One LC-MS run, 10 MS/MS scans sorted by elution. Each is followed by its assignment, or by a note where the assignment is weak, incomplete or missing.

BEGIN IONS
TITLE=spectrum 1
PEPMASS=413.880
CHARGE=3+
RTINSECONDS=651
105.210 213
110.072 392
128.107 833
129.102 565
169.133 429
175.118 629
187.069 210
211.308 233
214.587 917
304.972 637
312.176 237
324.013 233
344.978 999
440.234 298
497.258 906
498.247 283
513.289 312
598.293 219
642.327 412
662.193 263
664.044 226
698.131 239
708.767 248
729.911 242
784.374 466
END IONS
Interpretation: KPVMGETGGAHR - near certain
Bond coverage: 7 of 11
Order taken from the database: K1-M4, G9-A10
Assigned peaks:
imm(H) 110.072
y1+ 175.118
y2+ 312.176
y4+ 440.234
y5+ 497.258
b5+ 513.289
b6+ 642.327
y8+ 784.374

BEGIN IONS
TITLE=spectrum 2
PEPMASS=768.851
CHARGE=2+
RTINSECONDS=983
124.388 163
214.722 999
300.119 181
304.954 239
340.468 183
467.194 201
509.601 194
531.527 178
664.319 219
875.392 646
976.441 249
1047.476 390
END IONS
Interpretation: TTDTAATPDGTC(+57.02)AVR - toss-up
Assigned peaks:
b3-H2O+ 300.119
y8+ 875.392
y9+ 976.441
y10+ 1047.476

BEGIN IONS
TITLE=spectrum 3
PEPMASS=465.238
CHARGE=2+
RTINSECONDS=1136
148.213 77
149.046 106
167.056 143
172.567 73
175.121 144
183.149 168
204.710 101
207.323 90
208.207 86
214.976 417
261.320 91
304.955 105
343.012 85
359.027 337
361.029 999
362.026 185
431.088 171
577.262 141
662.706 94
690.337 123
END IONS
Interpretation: AAPLDEASR - very likely
Bond coverage: 3 of 8
Order taken from the database: A1-P3, D5-S8
Assigned peaks:
y1+ 175.121
y5+ 577.262
y6+ 690.337

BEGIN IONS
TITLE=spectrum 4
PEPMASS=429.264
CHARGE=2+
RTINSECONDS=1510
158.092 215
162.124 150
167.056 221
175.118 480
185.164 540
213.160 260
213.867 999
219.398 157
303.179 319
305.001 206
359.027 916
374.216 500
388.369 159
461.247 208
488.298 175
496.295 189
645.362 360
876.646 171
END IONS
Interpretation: IVLQTGAR - toss-up; VIAITGGAR - long shot; IVLAAGGTR - long shot
Assigned peaks under the best match:
y1-NH3+ 158.092
y1+ 175.118
a2+ 185.164
b2+ 213.160
y3+ 303.179
y6+ 645.362

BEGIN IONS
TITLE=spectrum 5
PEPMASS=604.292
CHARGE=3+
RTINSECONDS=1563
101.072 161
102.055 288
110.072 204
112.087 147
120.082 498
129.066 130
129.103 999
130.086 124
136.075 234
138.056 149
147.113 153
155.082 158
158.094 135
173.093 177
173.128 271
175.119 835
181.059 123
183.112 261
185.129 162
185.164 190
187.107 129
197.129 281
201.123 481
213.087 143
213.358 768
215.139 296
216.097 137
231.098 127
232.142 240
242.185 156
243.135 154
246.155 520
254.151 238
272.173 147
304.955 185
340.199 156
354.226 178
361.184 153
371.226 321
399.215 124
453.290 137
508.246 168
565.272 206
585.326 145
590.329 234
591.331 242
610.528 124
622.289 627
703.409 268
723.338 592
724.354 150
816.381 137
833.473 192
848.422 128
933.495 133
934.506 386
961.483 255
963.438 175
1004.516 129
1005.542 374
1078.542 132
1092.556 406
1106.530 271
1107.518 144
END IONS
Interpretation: LKELEAM(+15.99)EQTGGFEGR - near certain
Bond coverage: 9 of 15
Order taken from the database: L1-K2, L4-Q9
Assigned peaks:
imm(Q) 101.072
imm(E) 102.055
imm(R-NH3) 112.087
imm(F) 120.082
y1-NH3+ 158.094
y1+ 175.119
internal TGG 216.097
y2+ 232.142
b2+ 242.185
y3+ 361.184
b3+ 371.226
y4+ 508.246
y5+ 565.272
y6+ 622.289
y7+ 723.338

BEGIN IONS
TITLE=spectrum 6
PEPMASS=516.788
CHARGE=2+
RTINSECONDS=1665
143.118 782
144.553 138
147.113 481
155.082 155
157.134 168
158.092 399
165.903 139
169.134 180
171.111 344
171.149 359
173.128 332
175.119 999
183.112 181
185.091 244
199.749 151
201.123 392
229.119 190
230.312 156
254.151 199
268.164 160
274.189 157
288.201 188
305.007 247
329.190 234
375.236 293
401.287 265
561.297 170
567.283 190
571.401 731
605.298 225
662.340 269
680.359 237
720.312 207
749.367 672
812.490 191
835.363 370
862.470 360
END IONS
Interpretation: AVISTADSLR - near certain
Bond coverage: 7 of 9
Order taken from the database: A1-V2, A6-D7
Assigned peaks:
a2+ 143.118
y1-NH3+ 158.092
b2+ 171.111
internal IS-CO 173.128
y1+ 175.119
internal IS-H2O 183.112
internal IS 201.123
y2+ 288.201
y3+ 375.236
y5+ 561.297
y6+ 662.340
y7+ 749.367
y8+ 862.470

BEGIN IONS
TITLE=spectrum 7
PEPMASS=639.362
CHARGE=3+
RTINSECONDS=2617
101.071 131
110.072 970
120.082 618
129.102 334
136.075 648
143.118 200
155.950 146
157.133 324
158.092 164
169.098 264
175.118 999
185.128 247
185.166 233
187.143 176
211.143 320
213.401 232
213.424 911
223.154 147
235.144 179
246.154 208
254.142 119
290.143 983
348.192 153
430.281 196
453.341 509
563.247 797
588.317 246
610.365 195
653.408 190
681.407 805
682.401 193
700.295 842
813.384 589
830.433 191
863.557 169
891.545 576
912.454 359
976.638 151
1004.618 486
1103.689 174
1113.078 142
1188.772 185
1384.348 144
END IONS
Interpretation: RAPALTAPLLVLHGTDDR - near certain
Bond coverage: 9 of 17
Order taken from the database: R1-T6, P8-L9, G14-D16
Assigned peaks:
imm(H) 110.072
internal AL-CO 157.133
y1-NH3+ 158.092
internal AP 169.098
y1+ 175.118
internal AL 185.128
internal PL 211.143
b5-H2O++ 246.154
y2+ 290.143
y5+ 563.247
b6+ 610.365
a7+ 653.408
b7+ 681.407
y6+ 700.295
y7+ 813.384
b9+ 891.545
y8+ 912.454
b10+ 1004.618
b11+ 1103.689

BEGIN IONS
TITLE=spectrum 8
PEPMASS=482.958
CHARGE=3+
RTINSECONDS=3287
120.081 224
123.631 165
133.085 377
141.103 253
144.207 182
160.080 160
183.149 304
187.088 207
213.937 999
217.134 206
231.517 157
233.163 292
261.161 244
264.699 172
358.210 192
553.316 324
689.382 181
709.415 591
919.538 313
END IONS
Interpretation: APFLVPLGVGAHLR - toss-up
Assigned peaks:
imm(F) 120.081
a2+ 141.103
internal PFL 358.210
y5+ 553.316
y7+ 709.415
y9+ 919.538

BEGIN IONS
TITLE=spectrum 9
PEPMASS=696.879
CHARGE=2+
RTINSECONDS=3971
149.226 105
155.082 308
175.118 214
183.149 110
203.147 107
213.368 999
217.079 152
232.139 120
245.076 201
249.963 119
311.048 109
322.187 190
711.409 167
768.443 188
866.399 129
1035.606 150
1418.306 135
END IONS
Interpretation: DELPGLGPLPATGR - very likely
Bond coverage: 6 of 13
Order taken from the database: D1-E2, P4-L6, P8-T12
Assigned peaks:
y1+ 175.118
a2+ 217.079
y2+ 232.139
b2+ 245.076
y7+ 711.409
y8+ 768.443
y11+ 1035.606

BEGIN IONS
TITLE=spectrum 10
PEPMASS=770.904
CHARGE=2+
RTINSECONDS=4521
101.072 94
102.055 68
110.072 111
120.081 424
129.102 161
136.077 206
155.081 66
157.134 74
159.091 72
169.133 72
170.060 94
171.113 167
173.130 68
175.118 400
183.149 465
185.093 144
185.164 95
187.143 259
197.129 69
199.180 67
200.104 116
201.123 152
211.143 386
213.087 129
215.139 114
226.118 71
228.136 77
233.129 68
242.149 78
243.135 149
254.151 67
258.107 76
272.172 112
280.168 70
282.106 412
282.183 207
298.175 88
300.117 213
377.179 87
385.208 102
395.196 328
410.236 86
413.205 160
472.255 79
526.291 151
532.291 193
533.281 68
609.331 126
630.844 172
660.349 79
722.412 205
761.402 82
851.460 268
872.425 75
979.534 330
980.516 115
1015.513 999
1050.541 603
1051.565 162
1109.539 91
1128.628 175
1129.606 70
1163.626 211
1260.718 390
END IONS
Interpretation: DPSLLPGAIEEMLR - very likely
Bond coverage: 5 of 13
Order taken from the database: D1-P2, P6-L13
Assigned peaks:
imm(E) 102.055
y1+ 175.118
a2+ 185.093
b2+ 213.087
internal PGA 226.118
internal GAI 242.149
b3-H2O+ 282.106
internal PSL 298.175
b3+ 300.117
a4+ 385.208
b4-H2O+ 395.196
b4+ 413.205
b5+ 526.291
y9+ 1015.513
y10+ 1128.628

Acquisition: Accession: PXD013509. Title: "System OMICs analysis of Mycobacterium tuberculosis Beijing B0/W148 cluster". Source species: Mycobacterium tuberculosis. Sample details: material: cells; medium: Middlebrook 7H9 with OADC; extract: whole-cell lysate, in-gel trypsin digest. Digestion of the proteins employed trypsin. The data come from Q Exactive.